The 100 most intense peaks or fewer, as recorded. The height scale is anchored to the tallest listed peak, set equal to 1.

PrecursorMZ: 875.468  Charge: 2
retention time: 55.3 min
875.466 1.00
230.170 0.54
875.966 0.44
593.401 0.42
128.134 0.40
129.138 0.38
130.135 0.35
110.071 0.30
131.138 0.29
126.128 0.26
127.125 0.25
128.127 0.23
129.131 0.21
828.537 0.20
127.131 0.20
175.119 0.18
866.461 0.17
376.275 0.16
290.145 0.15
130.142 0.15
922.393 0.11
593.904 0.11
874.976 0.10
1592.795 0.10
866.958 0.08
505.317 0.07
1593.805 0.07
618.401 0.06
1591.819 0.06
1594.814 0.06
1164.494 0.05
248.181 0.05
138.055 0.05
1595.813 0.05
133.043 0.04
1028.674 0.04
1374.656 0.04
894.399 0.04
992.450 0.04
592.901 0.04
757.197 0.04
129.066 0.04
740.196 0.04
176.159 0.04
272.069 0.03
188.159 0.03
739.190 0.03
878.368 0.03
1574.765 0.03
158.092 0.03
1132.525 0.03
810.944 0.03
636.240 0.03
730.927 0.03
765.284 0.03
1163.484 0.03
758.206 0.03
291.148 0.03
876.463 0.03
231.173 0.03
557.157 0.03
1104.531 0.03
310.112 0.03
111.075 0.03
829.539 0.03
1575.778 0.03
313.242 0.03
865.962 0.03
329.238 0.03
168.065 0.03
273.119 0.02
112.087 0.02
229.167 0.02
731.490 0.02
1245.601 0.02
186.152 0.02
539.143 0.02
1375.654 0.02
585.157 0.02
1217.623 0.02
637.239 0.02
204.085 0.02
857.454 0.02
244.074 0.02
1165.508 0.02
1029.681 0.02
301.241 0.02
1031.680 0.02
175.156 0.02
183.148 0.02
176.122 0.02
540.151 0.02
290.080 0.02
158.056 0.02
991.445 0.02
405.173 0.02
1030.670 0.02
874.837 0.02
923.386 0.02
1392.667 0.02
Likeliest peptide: EC[Carbamidomethyl]C[Carbamidomethyl]DK[TMT6plex]PLLEK[TMT6plex]
Chance of being right: 99%
Modifications: carbamidomethylation on C2, carbamidomethylation on C3, a TMT 6/10/11-plex tag on K5 and a TMT 6/10/11-plex tag on K10
Monoisotopic mass: 1748.9207 Da
Bond coverage: 8 of 9
Species: Bos taurus
Stretches of unproven order: C3-D4
Assignments: 875.466 prec++, 230.170 tag ion, 875.966 prec++ isotope, 593.401 y6++, 128.134 reporter, 129.138 reporter, 130.135 reporter, 131.138 reporter, 126.128 reporter, 127.125 reporter, 128.127 reporter, 129.131 reporter, 828.537 y5, 127.131 reporter, 866.461 prec-H2O++, 376.275 y1, 130.142 reporter, 922.393 b5, 593.904 y6++ isotope, 866.958 prec-H2O++ isotope, 505.317 y2, 618.401 y3, 133.043 immonium C(cam), 1374.656 b9, 894.399 a5, 272.069 b2-H2O, 1132.525 b7, 810.944 y9++, 730.927 y8++, 876.463 prec++ 2nd isotope, 231.173 tag ion isotope, 1104.531 a7, 829.539 y5 isotope, 731.490 y4, 1375.654 b9 isotope, 290.080 b2

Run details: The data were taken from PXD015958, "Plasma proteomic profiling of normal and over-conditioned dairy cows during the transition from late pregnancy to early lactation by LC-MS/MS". Sample from Bos taurus. Conditions of this sample: strain: Holstein; material: blood plasma. The proteins were cleaved with trypsin. Instrument = Q Exactive Plus.